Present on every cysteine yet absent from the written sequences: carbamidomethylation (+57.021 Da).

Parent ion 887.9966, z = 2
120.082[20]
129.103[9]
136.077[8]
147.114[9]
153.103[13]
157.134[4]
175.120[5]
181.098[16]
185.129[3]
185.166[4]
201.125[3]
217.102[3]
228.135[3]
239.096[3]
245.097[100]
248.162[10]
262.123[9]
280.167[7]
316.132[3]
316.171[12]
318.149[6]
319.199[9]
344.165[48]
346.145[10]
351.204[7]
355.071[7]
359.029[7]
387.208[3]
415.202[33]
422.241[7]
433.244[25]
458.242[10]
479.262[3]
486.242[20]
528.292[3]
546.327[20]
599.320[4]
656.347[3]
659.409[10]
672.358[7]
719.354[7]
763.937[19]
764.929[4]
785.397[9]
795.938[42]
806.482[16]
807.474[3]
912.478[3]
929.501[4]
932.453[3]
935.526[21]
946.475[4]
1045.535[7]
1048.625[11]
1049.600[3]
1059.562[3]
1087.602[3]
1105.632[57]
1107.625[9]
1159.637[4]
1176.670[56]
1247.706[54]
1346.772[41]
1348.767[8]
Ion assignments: 147.114 is y1 +K, 248.162 is y2 +T, 319.199 is y3 +A, 433.244 is y4 +N, 546.327 is y5 +L, 659.409 is y6 +L, 806.482 is y7 +F, 935.526 is y8 +E, 1105.632 is y10 +GL, 1176.670 is y11 +A, 1247.706 is y12 +A, 1346.772 is y13 +V, 795.938 is y15²⁺ +PM[Oxidation], 185.129 is b2 +LA, 528.292 is b5 +PM[Oxidation]V, 599.320 is b6 +A, 129.103 is y1-H2O, 1159.637 is y11-NH3, 763.937 is y15-CH4SO²⁺, 157.134 is a2, 217.102 is internal PM[Oxidation]-CO, 228.135 is internal LN, 245.097 is internal PM[Oxidation], 316.132 is internal APM[Oxidation], 318.149 is internal M[Oxidation]VA, 344.165 is internal PM[Oxidation]V, 415.202 is internal APM[Oxidation]V, 486.242 is internal PM[Oxidation]VAA, 120.082 is F immonium
Possible sequences:
#1 LAPM[Oxidation]VAAGLEFLLNATK (confidence 0.99)
Mods: oxidation on M4
Chemical formula: C81H135N19O23S
Observed mass: 1773.979 Da
Order not shown by the fragments: L1-A2, P3-M4, G8-L9

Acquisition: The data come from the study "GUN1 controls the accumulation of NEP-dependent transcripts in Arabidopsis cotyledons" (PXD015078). The sample was taken from Arabidopsis thaliana. The proteins were cleaved with trypsin. The instrument was Q Exactive.